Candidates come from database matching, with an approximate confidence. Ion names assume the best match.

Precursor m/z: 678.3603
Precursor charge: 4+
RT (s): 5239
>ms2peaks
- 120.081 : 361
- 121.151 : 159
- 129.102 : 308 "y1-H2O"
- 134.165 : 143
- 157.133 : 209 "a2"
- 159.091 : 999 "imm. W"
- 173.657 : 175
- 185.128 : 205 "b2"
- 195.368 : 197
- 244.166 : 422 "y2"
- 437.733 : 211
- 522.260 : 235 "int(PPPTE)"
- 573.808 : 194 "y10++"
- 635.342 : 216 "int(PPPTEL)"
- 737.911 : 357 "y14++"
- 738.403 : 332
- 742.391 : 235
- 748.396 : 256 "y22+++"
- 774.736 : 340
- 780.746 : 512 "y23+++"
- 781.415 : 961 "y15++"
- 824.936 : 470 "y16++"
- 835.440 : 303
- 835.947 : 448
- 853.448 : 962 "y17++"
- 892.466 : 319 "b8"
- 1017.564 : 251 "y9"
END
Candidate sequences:
- IAWPPPTELGSSGSALEEGIKMSKPK | 0.90
Calculated monoisotopic mass: 2709.4048 Da
Precursor mass error: +2.7 ppm
Share of listed intensity explained: 70%
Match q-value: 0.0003
Measured neutral mass: 2709.412 Da
Residues the ladder does not order: I1-A2, P5-E8, G13-L16, E18-K24, P25-K26

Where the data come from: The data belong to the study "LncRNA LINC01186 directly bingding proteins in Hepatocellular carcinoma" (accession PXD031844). The sample comes from Homo sapiens. Recorded for this sample: strain: HepG2; material: cell lysate; extract: RNA pulldown, in-gel tryptic digest. Digestion protease: trypsin. Run on Orbitrap Fusion, fragmented with HCD.